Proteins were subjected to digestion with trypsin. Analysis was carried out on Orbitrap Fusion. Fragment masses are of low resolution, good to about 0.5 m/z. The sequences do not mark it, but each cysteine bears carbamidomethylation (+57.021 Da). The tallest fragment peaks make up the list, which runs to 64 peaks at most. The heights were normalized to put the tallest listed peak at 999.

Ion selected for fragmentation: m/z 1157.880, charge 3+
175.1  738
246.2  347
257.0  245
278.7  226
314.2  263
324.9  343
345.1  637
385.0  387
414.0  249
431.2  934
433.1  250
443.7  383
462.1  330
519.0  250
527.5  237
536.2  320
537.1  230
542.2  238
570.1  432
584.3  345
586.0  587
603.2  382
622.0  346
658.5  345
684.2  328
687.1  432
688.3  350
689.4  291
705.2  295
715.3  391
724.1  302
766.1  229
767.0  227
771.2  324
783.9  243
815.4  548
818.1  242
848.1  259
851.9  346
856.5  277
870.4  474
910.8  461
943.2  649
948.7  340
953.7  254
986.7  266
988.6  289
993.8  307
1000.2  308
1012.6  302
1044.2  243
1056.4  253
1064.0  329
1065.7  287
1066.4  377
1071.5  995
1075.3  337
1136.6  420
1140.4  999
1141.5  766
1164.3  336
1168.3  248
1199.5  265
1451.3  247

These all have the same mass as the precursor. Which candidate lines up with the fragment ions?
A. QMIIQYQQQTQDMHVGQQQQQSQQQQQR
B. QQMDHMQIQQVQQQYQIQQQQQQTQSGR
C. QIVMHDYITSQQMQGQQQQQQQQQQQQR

The answer is C.

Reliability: very high
Peak labels: y1 (175.1); y3 (431.2); y6 (815.4); y8 (1071.5); y9 (1199.5); y13^2 (856.5); y4-17 (542.2); b7-17 (870.4)